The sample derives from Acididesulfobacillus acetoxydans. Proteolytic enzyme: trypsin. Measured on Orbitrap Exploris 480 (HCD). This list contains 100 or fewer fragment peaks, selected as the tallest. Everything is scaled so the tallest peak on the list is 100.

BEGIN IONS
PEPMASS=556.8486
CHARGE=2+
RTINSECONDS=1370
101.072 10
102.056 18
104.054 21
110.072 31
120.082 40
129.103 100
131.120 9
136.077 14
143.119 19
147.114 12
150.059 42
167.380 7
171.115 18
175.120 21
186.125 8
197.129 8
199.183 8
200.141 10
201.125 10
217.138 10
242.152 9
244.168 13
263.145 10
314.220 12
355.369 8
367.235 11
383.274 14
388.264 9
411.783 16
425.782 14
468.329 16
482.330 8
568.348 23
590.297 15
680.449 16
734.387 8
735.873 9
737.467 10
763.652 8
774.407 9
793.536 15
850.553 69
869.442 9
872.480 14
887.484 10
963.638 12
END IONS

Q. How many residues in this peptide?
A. Length: 11 residues.

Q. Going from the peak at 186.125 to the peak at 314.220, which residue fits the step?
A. The distance between the peaks is 128.095, which fits the residue mass of lysine (K), 128.095.

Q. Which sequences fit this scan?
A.
- KGKPIGVIGIM: 0.99

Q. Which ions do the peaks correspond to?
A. 850.553: b9 | 150.059: y1 | 104.054: immonium M | 680.449: b7 | 793.536: b8 | 425.782: b9^2+ | 314.220: b3 | 963.638: b10 | 367.235: PIGV internal | 263.145: y2 | 388.264: b8-H2O^2+ | 482.330: b10^2+ | 186.125: b2

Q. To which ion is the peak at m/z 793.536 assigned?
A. It is b8 at m/z 793.536: the first 8 residues (KGKPIGVI), charge 1+.

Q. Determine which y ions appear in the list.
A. y1 and y2.